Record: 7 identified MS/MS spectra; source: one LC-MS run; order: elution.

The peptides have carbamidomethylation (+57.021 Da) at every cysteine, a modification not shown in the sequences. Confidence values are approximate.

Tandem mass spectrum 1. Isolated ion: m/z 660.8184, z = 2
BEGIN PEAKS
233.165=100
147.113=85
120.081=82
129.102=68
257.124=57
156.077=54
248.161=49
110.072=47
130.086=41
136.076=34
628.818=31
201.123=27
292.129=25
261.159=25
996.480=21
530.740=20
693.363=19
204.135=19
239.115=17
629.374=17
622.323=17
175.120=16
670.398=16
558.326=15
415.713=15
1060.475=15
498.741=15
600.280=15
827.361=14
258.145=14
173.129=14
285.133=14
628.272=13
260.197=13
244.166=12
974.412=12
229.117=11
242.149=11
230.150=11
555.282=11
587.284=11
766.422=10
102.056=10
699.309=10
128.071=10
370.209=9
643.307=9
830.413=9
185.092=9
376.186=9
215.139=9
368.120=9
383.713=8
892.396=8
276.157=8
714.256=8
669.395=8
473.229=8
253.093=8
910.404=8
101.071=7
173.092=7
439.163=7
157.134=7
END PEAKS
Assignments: [(147.113, "y1 +K"), (248.161, "y2 +T"), (622.323, "y6"), (693.363, "y7 +A"), (830.413, "y8 +H"), (415.713, "y8^2+"), (473.229, "y9^2+ +D"), (1060.475, "y10 +D"), (530.740, "y10^2+"), (587.284, "y11^2+ +I"), (261.159, "b2 +FI"), (376.186, "b3 +D"), (628.272, "b5 +DH"), (699.309, "b6 +A"), (827.361, "b8 +GA"), (974.412, "b9 +M(ox)"), (129.102, "y1-H2O"), (130.086, "y1-NH3"), (230.150, "y2-H2O"), (558.326, "y6-CH4SO"), (766.422, "y8-CH4SO"), (383.713, "y8-CH4SO^2+"), (996.480, "y10-CH4SO"), (498.741, "y10-CH4SO^2+"), (555.282, "y11-CH4SO^2+"), (910.404, "b9-CH4SO"), (233.165, "a2"), (600.280, "a5"), (628.818, "precursor-CH4SO^2+"), (173.129, "VT-CO internal"), (201.123, "VT internal"), (229.117, "ID internal"), (253.093, "DH internal"), (368.120, "DDH internal"), (110.072, "imm H"), (120.081, "imm F")]
Likeliest peptide: FIDDHAGAM(ox)VTK (prob. 99%)
Modifications: oxidation on M9 | Chemical formula: C57H89N15O19S | Explained intensity: 67% | Protein match: Innexin-3 (inx-3, Q19746) | Taxon: Caenorhabditis elegans

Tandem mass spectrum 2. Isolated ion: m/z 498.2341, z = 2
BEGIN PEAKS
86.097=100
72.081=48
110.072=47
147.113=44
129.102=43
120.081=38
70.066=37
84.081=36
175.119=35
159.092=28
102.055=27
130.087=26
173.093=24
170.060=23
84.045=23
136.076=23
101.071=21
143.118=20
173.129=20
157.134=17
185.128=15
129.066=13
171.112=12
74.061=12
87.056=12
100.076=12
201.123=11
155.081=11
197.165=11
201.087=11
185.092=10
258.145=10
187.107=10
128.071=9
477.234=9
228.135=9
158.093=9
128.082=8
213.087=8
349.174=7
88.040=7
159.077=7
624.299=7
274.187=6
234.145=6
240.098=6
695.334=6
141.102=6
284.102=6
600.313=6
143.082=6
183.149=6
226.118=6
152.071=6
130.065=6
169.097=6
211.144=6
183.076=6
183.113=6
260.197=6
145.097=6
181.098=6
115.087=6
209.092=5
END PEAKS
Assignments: [(147.113, "y1 +K"), (349.174, "y3 +SD"), (477.234, "y5 +GA"), (624.299, "y6 +F"), (695.334, "y7 +A"), (129.102, "y1-H2O"), (130.087, "y1-NH3"), (284.102, "b2-NH3"), (84.081, "imm K-NH3"), (87.056, "imm N"), (88.040, "imm D"), (120.081, "imm F"), (159.092, "imm W")]
Likeliest peptide: WNAFGASDK (prob. 99%)
Modifications: none | Chemical formula: C45H62N12O14 | Explained intensity: 26% | Protein match: C-type lectin domain-containing protein (clec-84, Q8WTL2) | Taxon: Caenorhabditis elegans

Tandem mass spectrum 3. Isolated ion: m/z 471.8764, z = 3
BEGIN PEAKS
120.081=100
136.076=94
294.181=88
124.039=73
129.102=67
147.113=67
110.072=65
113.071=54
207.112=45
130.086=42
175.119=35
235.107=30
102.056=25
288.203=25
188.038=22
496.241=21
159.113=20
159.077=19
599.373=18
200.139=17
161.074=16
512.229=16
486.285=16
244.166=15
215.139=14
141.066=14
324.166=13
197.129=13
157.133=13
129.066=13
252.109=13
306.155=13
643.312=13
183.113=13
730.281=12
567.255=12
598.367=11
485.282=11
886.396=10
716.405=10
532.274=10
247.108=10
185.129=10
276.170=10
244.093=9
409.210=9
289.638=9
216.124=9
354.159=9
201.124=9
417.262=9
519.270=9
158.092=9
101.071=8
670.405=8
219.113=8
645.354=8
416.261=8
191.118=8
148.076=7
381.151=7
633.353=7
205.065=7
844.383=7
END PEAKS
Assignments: [(147.113, "y1 +K"), (294.181, "y2 +F"), (409.210, "y3 +D"), (496.241, "y4 +S"), (643.312, "y5 +F"), (886.396, "y7 +NE"), (512.229, "y8^2+ +H"), (205.065, "b2 +GM(ox)"), (129.102, "y1-H2O"), (130.086, "y1-NH3"), (276.170, "y2-H2O"), (141.066, "b2-CH4SO"), (306.155, "SVH-H2O internal"), (324.166, "SVH internal"), (381.151, "HNE internal"), (102.056, "imm E"), (110.072, "imm H"), (120.081, "imm F")]
Likeliest peptide: GM(ox)SVHNEFSDFK (prob. 99%)
Modifications: oxidation on M2 | Chemical formula: C61H88N16O21S | Explained intensity: 42%

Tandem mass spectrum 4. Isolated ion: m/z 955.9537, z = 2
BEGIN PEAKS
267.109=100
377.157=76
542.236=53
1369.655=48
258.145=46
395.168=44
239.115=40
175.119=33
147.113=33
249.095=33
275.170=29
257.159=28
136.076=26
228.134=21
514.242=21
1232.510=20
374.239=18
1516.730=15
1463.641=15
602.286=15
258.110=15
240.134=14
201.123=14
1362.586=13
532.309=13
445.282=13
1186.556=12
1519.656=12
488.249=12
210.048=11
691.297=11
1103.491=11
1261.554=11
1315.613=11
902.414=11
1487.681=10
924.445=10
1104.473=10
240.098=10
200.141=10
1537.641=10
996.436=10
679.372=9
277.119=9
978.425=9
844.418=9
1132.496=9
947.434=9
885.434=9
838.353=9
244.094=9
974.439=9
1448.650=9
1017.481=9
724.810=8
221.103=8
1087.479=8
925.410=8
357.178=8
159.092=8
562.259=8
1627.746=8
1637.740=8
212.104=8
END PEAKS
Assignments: [(147.113, "y1 +K"), (275.170, "y2 +Q"), (374.239, "y3 +V"), (445.282, "y4 +A"), (532.309, "y5 +S"), (679.372, "y6 +F"), (1369.655, "y12"), (1516.730, "y13 +F"), (267.109, "b2 +HE"), (395.168, "b3 +Q"), (542.236, "b4 +F"), (974.439, "b8"), (1103.491, "b9 +E"), (1232.510, "b10 +E"), (1537.641, "b13 +FSA"), (257.159, "y2-H2O"), (258.145, "y2-NH3"), (1627.746, "y14-NH3"), (249.095, "b2-H2O"), (377.157, "b3-H2O"), (724.810, "b12-H2O^2+"), (1519.656, "b13-H2O"), (239.115, "a2"), (514.242, "a4"), (947.434, "precursor-NH3^2+"), (200.141, "VQ-CO internal"), (228.134, "VQ internal"), (240.098, "EQ-H2O internal"), (258.110, "EQ internal"), (277.119, "FE internal"), (691.297, "PSTFEE internal")]
Likeliest peptide: HEQFPSTFEEFSAVQK (prob. 99%)
Modifications: none | Chemical formula: C87H123N21O28 | Explained intensity: 68% | Protein match: DUF3402 domain-containing protein (farl-11, A0A1D3PCL0) | Taxon: Caenorhabditis elegans

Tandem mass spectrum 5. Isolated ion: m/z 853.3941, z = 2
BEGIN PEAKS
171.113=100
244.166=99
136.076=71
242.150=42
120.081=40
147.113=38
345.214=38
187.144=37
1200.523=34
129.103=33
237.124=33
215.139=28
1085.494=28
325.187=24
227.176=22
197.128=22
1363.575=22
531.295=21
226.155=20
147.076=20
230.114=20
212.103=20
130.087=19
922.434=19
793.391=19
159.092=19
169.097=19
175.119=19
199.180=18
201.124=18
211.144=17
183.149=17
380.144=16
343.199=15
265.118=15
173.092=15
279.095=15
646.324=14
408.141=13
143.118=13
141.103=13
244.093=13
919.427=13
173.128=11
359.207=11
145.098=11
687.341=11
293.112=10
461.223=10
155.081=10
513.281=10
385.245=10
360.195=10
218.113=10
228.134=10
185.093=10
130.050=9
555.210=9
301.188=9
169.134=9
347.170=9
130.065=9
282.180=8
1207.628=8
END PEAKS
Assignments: [(147.113, "y1 +K"), (244.166, "y2 +P"), (345.214, "y3 +T"), (531.295, "y4 +W"), (646.324, "y5 +D"), (793.391, "y6 +F"), (922.434, "y7 +E"), (1085.494, "y8 +Y"), (1200.523, "y9 +D"), (1363.575, "y10 +Y"), (171.113, "b2 +LG"), (242.150, "b3 +A"), (343.199, "b4 +T"), (129.103, "y1-H2O"), (130.087, "y1-NH3"), (226.155, "y2-H2O"), (513.281, "y4-H2O"), (325.187, "b4-H2O"), (143.118, "a2"), (145.098, "AT-CO internal"), (155.081, "AT-H2O internal"), (173.092, "AT internal"), (212.103, "GAT-H2O internal"), (230.114, "GAT internal"), (237.124, "TY-CO internal"), (265.118, "TY internal"), (293.112, "YE internal"), (380.144, "TYD internal"), (408.141, "DYE internal"), (555.210, "DYEF internal"), (120.081, "imm F"), (136.076, "imm Y"), (159.092, "imm W")]
Likeliest peptide: LGATYDYEFDWTPK (prob. 99%)
Modifications: none | Chemical formula: C81H108N16O25 | Explained intensity: 67% | Protein match: Casein kinase I gamma (csnk-1, Q8WQ99) | Taxon: Caenorhabditis elegans

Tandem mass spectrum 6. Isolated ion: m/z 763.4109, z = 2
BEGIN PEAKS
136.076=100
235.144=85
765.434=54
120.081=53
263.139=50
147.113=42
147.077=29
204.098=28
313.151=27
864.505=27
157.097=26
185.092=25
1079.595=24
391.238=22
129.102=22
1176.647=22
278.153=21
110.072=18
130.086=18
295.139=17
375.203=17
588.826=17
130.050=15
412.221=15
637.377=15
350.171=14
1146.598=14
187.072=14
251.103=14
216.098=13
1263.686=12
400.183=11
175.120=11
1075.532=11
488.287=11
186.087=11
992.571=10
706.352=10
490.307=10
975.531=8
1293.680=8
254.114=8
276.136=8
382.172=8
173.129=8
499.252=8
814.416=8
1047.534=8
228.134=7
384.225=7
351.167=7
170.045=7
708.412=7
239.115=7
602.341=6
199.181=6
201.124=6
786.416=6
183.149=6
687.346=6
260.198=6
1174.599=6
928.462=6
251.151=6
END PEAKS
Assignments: [(147.113, "y1 +K"), (278.153, "y2 +M"), (391.238, "y3 +L"), (490.307, "y4 +V"), (637.377, "y5 +F"), (708.412, "y6 +A"), (765.434, "y7 +G"), (864.505, "y8 +V"), (992.571, "y9 +Q"), (1079.595, "y10 +S"), (1176.647, "y11 +P"), (588.826, "y11^2+"), (1263.686, "y12 +S"), (263.139, "b2 +VY"), (350.171, "b3 +S"), (129.102, "y1-H2O"), (130.086, "y1-NH3"), (975.531, "y9-NH3"), (235.144, "a2"), (157.097, "VG internal"), (185.092, "SP internal"), (216.098, "SQ internal"), (228.134, "QV internal"), (251.103, "YS internal"), (276.136, "GAF internal"), (295.139, "PSQ-H2O internal"), (313.151, "PSQ internal"), (375.203, "VGAF internal"), (400.183, "SPSQ internal"), (412.221, "PSQV internal"), (120.081, "imm F"), (136.076, "imm Y")]
Likeliest peptide: VYSPSQVGAFVLMK (prob. 99%)
Modifications: none | Chemical formula: C71H112N16O19S | Explained intensity: 72% | Protein match: Heat shock protein hsp-6 (hsp-6, P11141) | Taxon: Caenorhabditis elegans

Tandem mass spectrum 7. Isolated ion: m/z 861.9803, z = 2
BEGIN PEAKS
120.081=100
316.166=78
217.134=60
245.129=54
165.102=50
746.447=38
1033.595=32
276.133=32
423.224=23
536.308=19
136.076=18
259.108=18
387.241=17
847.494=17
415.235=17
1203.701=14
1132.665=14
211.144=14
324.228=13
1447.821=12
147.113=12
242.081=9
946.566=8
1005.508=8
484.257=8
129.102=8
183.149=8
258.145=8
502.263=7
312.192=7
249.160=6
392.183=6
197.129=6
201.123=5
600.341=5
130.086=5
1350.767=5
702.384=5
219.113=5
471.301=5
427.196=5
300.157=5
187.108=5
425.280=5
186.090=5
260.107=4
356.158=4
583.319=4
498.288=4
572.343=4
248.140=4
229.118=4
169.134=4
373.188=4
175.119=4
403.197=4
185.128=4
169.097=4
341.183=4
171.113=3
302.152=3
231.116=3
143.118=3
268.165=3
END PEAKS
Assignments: [(147.113, "y1 +K"), (423.224, "y3 +FE"), (536.308, "y4 +I"), (746.447, "y6 +PI"), (847.494, "y7 +T"), (946.566, "y8 +V"), (1033.595, "y9 +S"), (1132.665, "y10 +V"), (1203.701, "y11 +A"), (1350.767, "y12 +F"), (276.133, "b2 +FQ"), (373.188, "b3 +P"), (129.102, "y1-H2O"), (130.086, "y1-NH3"), (258.145, "y2-H2O"), (259.108, "b2-NH3"), (356.158, "b3-NH3"), (248.140, "a2"), (143.118, "AV-CO internal"), (169.097, "VS-H2O internal"), (171.113, "AV internal"), (183.149, "PI-CO internal"), (187.108, "VS internal"), (201.123, "VT internal"), (211.144, "PI internal"), (217.134, "PF-CO internal"), (219.113, "FA internal"), (245.129, "PF internal"), (312.192, "TPI internal"), (316.166, "PFA internal"), (324.228, "PII internal"), (415.235, "PFAV internal"), (425.280, "TPII internal"), (471.301, "PIIF internal"), (502.263, "PFAVS internal"), (600.341, "PIIFE internal"), (120.081, "imm F")]
Likeliest peptide: FQPFAVSVTPIIFEK (prob. 99%)
Modifications: none | Chemical formula: C85H127N17O21 | Explained intensity: 76% | Protein match: Zygote defective protein 9 (zyg-9, G5EEM5) | Taxon: Caenorhabditis elegans

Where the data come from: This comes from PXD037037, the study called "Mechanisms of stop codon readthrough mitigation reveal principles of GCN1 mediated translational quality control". The study covers Caenorhabditis elegans and Homo sapiens. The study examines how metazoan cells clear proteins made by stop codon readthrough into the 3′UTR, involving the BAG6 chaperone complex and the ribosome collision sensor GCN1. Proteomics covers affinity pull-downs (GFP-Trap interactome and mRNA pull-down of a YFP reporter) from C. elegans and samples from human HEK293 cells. The digestion used trypsin. Tandem mass spectra were obtained on Q Exactive HF by means of HCD fragmentation.